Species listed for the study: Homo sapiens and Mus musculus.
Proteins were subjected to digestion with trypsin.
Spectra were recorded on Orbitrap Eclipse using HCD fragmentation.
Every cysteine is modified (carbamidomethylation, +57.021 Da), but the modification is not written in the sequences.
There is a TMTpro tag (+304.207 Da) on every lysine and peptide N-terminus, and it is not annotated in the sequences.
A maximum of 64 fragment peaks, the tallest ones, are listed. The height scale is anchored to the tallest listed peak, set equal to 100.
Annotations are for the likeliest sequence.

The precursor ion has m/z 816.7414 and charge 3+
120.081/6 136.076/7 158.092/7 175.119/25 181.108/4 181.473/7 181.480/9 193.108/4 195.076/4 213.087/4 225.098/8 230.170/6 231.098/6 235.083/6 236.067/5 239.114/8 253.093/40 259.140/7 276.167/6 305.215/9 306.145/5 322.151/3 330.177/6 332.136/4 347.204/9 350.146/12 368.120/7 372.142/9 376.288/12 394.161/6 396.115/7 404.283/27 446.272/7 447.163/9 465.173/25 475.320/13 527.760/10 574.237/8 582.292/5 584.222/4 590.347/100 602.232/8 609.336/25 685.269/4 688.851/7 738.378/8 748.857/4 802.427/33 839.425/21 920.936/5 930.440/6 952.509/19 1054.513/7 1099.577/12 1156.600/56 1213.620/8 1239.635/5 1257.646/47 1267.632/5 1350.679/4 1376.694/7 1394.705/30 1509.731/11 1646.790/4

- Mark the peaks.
  m/z 175.119: y1 +R
m/z 276.167: y2 +T
m/z 347.204: y3 +A
m/z 446.272: y4 +V
m/z 609.336: y5 +Y
m/z 738.378: y6 +E
m/z 839.425: y7 +T
m/z 952.509: y8 +L
m/z 1099.577: y9 +F
m/z 1156.600: y10 +G
m/z 1257.646: y11 +T
m/z 1394.705: y12 +H
m/z 1509.731: y13 +D
m/z 1646.790: y14 +H
m/z 404.283: b1 +V
m/z 475.320: b2 +A
m/z 590.347: b3 +D
m/z 802.427: b5 +PD
m/z 1054.513: b7 +HD
m/z 527.760: b7^2+
m/z 748.857: b11^2+
m/z 158.092: y1-17
m/z 259.140: y2-17
m/z 330.177: y3-17
m/z 1239.635: y11-18
m/z 1376.694: y12-18
m/z 688.851: y12-18^2+
m/z 920.936: y16-18^2+
m/z 376.288: a1
m/z 213.087: int(DP)
m/z 225.098: int(DH-28)
m/z 231.098: int(TE)
m/z 239.114: int(HT)
m/z 253.093: int(DH)
m/z 306.145: int(TGF)
m/z 350.146: int(PDH)
m/z 368.120: int(DHD)
m/z 394.161: int(TEY)
m/z 465.173: int(DPDH)
m/z 602.232: int(PDHDH)
m/z 120.081: F immonium
m/z 136.076: Y immonium
m/z 305.215: whole tag

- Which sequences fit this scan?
  VADPDHDHTGFLTEYVATR
Match confidence: 99%

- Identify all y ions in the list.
  y1, y2, y3, y4, y5, y6, y7, y8, y9, y10, y11, y12, y13 and y14.

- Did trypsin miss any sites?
  None were missed.

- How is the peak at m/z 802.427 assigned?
  Peak at m/z 802.427, assigned b5: the first 5 residues (VADPD), charge 1+.

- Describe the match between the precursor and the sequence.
  That is an error of -0.7 ppm, since the calculated m/z is 816.7420.